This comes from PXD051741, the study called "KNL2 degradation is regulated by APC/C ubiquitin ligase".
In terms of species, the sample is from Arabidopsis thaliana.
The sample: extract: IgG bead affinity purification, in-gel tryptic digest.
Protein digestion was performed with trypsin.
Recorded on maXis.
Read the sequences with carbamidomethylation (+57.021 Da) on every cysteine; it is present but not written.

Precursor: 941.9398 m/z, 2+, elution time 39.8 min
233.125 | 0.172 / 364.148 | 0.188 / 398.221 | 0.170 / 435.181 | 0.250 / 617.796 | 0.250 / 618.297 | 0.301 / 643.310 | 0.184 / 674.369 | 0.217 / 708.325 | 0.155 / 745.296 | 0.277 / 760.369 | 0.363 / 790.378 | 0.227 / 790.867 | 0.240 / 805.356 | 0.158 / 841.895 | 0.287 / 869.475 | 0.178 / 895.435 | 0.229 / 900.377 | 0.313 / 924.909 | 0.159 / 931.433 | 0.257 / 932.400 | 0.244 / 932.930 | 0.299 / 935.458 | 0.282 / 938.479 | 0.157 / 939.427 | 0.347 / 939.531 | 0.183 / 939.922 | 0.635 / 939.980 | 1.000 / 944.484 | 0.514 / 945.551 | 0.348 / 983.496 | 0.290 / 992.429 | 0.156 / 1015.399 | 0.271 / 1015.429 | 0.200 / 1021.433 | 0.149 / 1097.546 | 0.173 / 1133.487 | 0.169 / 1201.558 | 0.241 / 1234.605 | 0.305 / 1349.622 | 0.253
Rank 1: AEYAVDHNN[+0.9840]GTGALFFR (0.90)
Precursor error: +0.3 ppm
Intensity explained: 33%
Cleavages seen: 8 of 16
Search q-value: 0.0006
Peak annotations:
233.125 | 0.172 "unassigned" / 364.148 | 0.188 "b3" / 398.221 | 0.170 "unassigned" / 435.181 | 0.250 "b4" / 617.796 | 0.250 "y11++" / 618.297 | 0.301 "y11++ 13C" / 643.310 | 0.184 "unassigned" / 674.369 | 0.217 "unassigned" / 708.325 | 0.155 "unassigned" / 745.296 | 0.277 "unassigned" / 760.369 | 0.363 "y14++" / 790.378 | 0.227 "unassigned" / 790.867 | 0.240 "unassigned" / 805.356 | 0.158 "unassigned" / 841.895 | 0.287 "y15++" / 869.475 | 0.178 "unassigned" / 895.435 | 0.229 "unassigned" / 900.377 | 0.313 "b8" / 924.909 | 0.159 "unassigned" / 931.433 | 0.257 "unassigned" / 932.400 | 0.244 "unassigned" / 932.930 | 0.299 "prec-H2O++" / 935.458 | 0.282 "unassigned" / 938.479 | 0.157 "unassigned" / 939.427 | 0.347 "unassigned" / 939.531 | 0.183 "unassigned" / 939.922 | 0.635 "unassigned" / 939.980 | 1.000 "unassigned" / 944.484 | 0.514 "unassigned" / 945.551 | 0.348 "unassigned" / 983.496 | 0.290 "y9" / 992.429 | 0.156 "unassigned" / 1015.399 | 0.271 "b9" / 1015.429 | 0.200 "unassigned" / 1021.433 | 0.149 "unassigned" / 1097.546 | 0.173 "y10" / 1133.487 | 0.169 "unassigned" / 1201.558 | 0.241 "unassigned" / 1234.605 | 0.305 "y11" / 1349.622 | 0.253 "y12"